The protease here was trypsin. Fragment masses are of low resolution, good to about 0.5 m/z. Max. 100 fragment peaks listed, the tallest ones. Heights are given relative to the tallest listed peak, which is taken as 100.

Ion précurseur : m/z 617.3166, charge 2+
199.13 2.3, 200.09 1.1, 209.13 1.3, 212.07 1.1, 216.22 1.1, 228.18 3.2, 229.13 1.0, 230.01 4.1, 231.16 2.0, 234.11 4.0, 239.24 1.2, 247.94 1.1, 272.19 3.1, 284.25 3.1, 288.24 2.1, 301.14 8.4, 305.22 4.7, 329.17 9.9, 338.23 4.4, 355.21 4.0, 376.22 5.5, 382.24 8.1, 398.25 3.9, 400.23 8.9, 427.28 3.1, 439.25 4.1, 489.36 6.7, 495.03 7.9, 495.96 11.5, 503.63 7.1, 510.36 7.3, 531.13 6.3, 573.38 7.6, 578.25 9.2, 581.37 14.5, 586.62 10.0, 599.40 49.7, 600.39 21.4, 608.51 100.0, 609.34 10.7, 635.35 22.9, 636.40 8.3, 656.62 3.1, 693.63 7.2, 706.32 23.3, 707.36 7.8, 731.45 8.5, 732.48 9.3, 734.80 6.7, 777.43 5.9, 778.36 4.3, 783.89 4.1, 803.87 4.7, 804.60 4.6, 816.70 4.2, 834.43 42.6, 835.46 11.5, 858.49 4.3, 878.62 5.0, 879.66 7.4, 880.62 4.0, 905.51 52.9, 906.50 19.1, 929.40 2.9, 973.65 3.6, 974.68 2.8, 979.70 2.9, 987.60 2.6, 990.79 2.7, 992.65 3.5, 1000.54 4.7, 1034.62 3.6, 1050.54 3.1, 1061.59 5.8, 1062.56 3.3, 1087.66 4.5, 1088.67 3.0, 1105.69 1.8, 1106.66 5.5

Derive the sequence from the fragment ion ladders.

Precursor m/z 617.3166, charge 2+, neutral mass 1232.619 Da.

For the y series, read from the C-terminus and start from water plus a proton (19.018):
y2 234.11: +215.09 = tentatively K/Q + S, or N + T, order unknown
y3 305.22: +71.11 = A
y4 376.22: +71.00 = A
y6 578.25: +202.03 = tentatively A + M, or D + S, or T + T, order unknown
y7 635.35: +57.10 = G
y8 706.32: +70.97 = A
y9 777.43: +71.11 = A
y10 834.43: +57.00 = G
y11 905.51: +71.08 = A
y ion 1061.59: +156.08 = tentatively R, or G + V, order unknown
From the final y ion to the full peptide (MH+): 172.04 = tentatively A + T, or D + G, order unknown

b-ion series, N-terminus onward, starting at 1.007 (a proton):
b ion 329.17: +328.16 = a stretch of undetermined residues
b ion 400.23: +71.06 = A
b ion 599.40: +199.17 = tentatively A + K/Q, order unknown
b ion 858.49: +259.09 = tentatively C(+57.02) + V, or K/Q + M, order unknown
b ion 929.40: +70.91 = A
b ion 1000.54: +71.14 = A
b ion 1087.66: +87.12 = S
Last b -> MH+ - H2O (whole peptide): 127.96 = K/Q

Reading, N- to C-terminus: [172.04][156.08]AGAAG[202.03]AAS(K/Q) (unresolved stretches are given as masses).

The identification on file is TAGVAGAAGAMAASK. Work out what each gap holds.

TA weighs 172.085, for the gap of 172.04.
GV weighs 156.090, for the gap of 156.08.
AM weighs 202.078, for the gap of 202.03.
Peptide mass: 1232.618 Da (calculated).

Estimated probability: 0.99
Peak identities:
  234.11 y_2
  288.24 y_3-NH3
  301.14 a_4
  305.22 y_3
  329.17 b_4
  376.22 y_4
  382.24 b_5-H2O
  400.23 b_5
  439.25 b_6-H2O
  489.36 y_5-H2O
  510.36 b_7-H2O
  578.25 y_6
  581.37 b_8-H2O
  599.40 b_8
  600.39 b_8 iso1
  608.51 p-H2O^2
  635.35 y_7
  636.40 y_7 iso1
  706.32 y_8
  707.36 y_8 iso1
  777.43 y_9
  834.43 y_10
  835.46 y_10 iso1
  858.49 b_11
  905.51 y_11
  906.50 y_11 iso1
  929.40 b_12
  987.60 y_12-NH3
  1000.54 b_13
  1061.59 y_13
  1062.56 y_13 iso1
  1087.66 b_14
  1088.67 b_14 iso1